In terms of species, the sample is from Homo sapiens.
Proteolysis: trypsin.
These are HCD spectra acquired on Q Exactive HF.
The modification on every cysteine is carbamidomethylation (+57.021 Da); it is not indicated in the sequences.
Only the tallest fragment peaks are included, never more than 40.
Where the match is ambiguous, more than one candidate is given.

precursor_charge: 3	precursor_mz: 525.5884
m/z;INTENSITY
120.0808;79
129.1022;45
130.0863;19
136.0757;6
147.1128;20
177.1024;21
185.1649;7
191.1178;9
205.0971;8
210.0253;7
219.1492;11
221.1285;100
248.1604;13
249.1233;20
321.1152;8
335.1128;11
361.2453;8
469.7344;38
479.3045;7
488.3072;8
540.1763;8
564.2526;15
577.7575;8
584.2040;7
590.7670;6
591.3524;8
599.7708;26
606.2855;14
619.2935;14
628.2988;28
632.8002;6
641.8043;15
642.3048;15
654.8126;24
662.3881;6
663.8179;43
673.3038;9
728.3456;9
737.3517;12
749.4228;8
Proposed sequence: TFAPEEISAMVLTK and a calcium ion in place of two protons (+37.947 Da), position not fixed by the fragments (high)
Source protein: Endoplasmic reticulum chaperone BiP (HSPA5, P11021) | Measured neutral mass: 1573.743 Da
Fragment ions: 120.08 (imm. F); 129.10 (y1-H2O); 130.09 (y1-NH3); 147.11 (y1); 221.13 (a2); 248.16 (y2); 249.12 (b2); 361.25 (y3); 591.35 (y5); 619.29 (y11-H2O^2); 628.30 (y11^2); 654.81 (y12-H2O^2); 662.39 (y6); 663.82 (y12^2); 728.35 (y13-H2O^2); 737.35 (y13^2); 749.42 (y7)